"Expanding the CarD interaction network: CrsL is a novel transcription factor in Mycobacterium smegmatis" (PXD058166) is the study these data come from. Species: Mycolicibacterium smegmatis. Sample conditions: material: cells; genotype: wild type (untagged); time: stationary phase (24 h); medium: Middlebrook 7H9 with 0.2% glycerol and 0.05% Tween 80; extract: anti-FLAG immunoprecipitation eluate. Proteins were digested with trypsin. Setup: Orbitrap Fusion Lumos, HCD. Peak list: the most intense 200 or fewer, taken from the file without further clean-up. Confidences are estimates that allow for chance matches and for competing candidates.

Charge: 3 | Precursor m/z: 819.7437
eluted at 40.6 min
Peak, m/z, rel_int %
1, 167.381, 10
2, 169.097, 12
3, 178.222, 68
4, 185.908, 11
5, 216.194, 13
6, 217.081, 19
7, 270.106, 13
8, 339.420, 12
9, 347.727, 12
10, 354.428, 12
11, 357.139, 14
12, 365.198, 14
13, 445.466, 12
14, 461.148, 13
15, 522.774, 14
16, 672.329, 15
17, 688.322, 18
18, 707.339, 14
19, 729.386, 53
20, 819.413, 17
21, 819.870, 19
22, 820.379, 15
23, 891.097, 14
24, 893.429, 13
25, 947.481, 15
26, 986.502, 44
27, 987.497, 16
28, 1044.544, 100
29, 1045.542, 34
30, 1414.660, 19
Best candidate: FVDATRAPGAPGDSAPAFPGELGTR
Confidence in the match: 0.60
Precursor neutral mass: 2456.209 Da
Matched peaks:
169.097 → int(AP)
270.106 → int(PGD)
357.139 → int(PGDS)
365.198 → y(7)^2
522.774 → y(10)^2
707.339 → b(15)^2
729.386 → y(7)
986.502 → b(10)
987.497 → b(10) isotope
1044.544 → y(10)
1045.542 → y(10) isotope